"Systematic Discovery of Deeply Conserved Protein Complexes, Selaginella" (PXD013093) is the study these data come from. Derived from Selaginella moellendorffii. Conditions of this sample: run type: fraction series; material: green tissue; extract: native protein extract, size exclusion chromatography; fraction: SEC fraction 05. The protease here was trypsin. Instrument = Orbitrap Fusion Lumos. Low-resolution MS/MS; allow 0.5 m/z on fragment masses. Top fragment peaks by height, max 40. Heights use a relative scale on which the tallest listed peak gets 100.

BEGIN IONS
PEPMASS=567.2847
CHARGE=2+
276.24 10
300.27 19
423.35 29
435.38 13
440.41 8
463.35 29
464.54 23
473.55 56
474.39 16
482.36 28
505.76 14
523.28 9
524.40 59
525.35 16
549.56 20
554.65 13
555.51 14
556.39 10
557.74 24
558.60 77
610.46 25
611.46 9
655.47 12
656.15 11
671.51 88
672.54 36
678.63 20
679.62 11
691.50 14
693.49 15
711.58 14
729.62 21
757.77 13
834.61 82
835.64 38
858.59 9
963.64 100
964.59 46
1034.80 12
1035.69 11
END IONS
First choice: VAEYFTFTR
Probability correct: 99%
Mods: none
Monoisotopic mass: 1132.5553 Da
Mass error: -0.4 ppm
Intensity explained: 74%
Backbone bonds with an ion: 6 of 8
Observed mass: 1132.555 Da
Order taken from the database: V1-A2, T8-R9
Fragment ions:
  276.24 y2
  300.27 b3
  423.35 y3
  435.38 a4
  463.35 b4
  473.55 y7-H2O²⁺
  482.36 y7²⁺
  524.40 y4
  525.35 y4 M+1
  558.60 precursor-H2O²⁺
  610.46 b5
  611.46 b5 M+1
  671.51 y5
  672.54 y5 M+1
  693.49 b6-H2O
  711.58 b6
  834.61 y6
  835.64 y6 M+1
  858.59 b7
  963.64 y7
  964.59 y7 M+1